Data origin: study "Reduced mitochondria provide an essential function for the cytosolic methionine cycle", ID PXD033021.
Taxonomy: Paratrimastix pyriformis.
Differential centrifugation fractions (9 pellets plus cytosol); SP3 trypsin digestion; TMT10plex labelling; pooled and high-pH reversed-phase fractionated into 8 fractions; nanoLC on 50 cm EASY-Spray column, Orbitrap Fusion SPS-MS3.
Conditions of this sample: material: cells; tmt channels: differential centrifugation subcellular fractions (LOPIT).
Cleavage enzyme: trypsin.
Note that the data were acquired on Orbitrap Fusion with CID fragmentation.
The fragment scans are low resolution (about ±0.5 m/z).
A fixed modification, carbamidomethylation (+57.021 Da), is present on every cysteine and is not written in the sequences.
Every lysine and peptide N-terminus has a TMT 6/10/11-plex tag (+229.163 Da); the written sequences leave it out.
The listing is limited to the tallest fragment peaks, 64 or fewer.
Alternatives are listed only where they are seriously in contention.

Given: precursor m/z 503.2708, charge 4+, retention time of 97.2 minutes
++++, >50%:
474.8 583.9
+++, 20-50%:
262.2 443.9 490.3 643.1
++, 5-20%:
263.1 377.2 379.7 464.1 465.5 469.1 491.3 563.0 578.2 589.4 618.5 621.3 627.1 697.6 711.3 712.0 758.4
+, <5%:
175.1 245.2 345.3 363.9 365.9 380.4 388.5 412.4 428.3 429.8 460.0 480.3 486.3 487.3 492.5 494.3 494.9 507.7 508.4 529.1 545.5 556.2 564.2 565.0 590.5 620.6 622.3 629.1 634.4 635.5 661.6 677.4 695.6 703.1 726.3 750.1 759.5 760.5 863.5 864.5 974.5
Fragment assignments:
262.2	y2
345.3	b1
363.9	y6²⁺
377.2	y3
379.7	b4²⁺
443.9	b5²⁺
474.8	b10³⁺
490.3	y4
491.3	y4+i
529.1	b7²⁺
563.0	y10²⁺
578.2	b8²⁺ or b13-NH3³⁺
583.9	b13³⁺
589.4	y5
590.5	y5+i
621.3	b3
622.3	b3+i
643.1	b9²⁺
711.3	b10²⁺
758.4	b4
759.5	b4+i
Top hit: DYLHQLGVEHVLDSR
Estimated probability: 0.99
PTMs: only the fixed ones
Theoretical neutral mass: 2009.0533 Da
Error: +0.4 ppm
Matched intensity: 73%
Backbone bonds with an ion: 10 of 14
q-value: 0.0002
Source protein: Highly reducing polyketide synthase sdnO (PAPYR_8743, A0ABQ8UFG9)
Protein positions: 2261-2275
Protein's organism: Paratrimastix pyriformis
Neutral mass: 2009.054 Da
Order not fixed by the main ion series: Y2-L3, L6-G7, V8-E9, S14-R15